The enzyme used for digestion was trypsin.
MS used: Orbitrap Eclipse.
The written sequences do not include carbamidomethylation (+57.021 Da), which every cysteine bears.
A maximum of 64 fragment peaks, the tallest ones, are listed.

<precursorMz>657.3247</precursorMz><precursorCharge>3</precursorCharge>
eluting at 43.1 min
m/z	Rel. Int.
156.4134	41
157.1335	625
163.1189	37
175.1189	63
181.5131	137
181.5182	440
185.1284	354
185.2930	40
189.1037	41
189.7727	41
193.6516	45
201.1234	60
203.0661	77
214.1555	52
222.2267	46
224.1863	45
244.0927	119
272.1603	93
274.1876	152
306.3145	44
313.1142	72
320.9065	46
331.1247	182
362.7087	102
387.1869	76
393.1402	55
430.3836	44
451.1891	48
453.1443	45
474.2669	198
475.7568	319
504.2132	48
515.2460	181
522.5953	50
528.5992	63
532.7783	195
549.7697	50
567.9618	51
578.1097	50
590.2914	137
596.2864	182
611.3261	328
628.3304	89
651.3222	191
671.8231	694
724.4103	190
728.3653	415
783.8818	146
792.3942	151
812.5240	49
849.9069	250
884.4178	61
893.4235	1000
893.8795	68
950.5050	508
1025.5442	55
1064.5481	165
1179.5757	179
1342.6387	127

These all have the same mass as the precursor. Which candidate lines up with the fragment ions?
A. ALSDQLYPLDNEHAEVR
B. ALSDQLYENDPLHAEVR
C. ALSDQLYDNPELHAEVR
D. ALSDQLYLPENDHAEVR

Chosen: C (ALSDQLYDNPELHAEVR).

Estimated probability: 99%
Fragment matches: 175.12 y1, 274.19 y2, 474.27 y4, 611.33 y5, 724.41 y6, 362.71 y6^2, 950.51 y8, 475.76 y8^2, 1064.55 y9, 532.78 y9^2, 1179.58 y10, 590.29 y10^2, 1342.64 y11, 671.82 y11^2, 728.37 y12^2, 792.39 y13^2, 849.91 y14^2, 893.42 y15^2, 185.13 b2, 272.16 b3, 387.19 b4, 515.25 b5, 628.33 b6, 783.88 y13-17^2, 884.42 y15-18^2, 157.13 a2, 651.32 prec-18^3, 201.12 internal LS, 203.07 internal SD, 244.09 internal DQ, 313.11 internal SDQ-18, 331.12 internal SDQ, 393.14 internal YDN